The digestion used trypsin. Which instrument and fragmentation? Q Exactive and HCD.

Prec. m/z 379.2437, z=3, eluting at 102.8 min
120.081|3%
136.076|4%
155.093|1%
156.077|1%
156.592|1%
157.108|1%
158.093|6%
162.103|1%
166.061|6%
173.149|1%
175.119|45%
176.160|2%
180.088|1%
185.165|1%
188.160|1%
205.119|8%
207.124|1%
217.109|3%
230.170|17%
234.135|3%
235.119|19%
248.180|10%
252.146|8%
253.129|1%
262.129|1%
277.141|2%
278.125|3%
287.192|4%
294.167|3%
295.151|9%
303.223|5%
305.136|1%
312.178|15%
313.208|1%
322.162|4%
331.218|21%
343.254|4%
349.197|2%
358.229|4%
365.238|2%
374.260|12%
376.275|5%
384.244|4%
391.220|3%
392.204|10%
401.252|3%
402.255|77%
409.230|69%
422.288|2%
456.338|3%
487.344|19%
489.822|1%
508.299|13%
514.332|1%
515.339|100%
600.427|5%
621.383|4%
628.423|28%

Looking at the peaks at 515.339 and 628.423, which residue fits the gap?
Taking the difference yields 113.084, in agreement with leucine or isoleucine (L/I), residue mass 113.084.

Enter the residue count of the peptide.
A total of 8 residues.

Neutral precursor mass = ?
The expression (m/z − 1.00728) × 3 evaluates to 1134.709 Da.

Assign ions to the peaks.
y1 +R at 175.12, y2 +H at 312.18, y2^2 at 156.59, y3 +P at 409.23, y3^2 at 205.12, y4 +V at 508.30, y5 +I at 621.38, b1 +[+229.1629]-T at 331.22, b2 +A at 402.26, b3 +I at 515.34, b4 +I at 628.42, y1-H2O at 157.11, y1-NH3 at 158.09, y2-H2O at 294.17, y2-NH3 at 295.15, y3-H2O at 391.22, y3-NH3 at 392.20, b2-H2O at 384.24, a1 at 303.22, a2 at 374.26, a3 at 487.34, a4 at 600.43, internal-PH-CO at 207.12, internal-PH at 235.12, whole tag at 230.17

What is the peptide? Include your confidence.
1. [+229.1629]-TAIIVPHR - 99%

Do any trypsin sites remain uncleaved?
None were missed.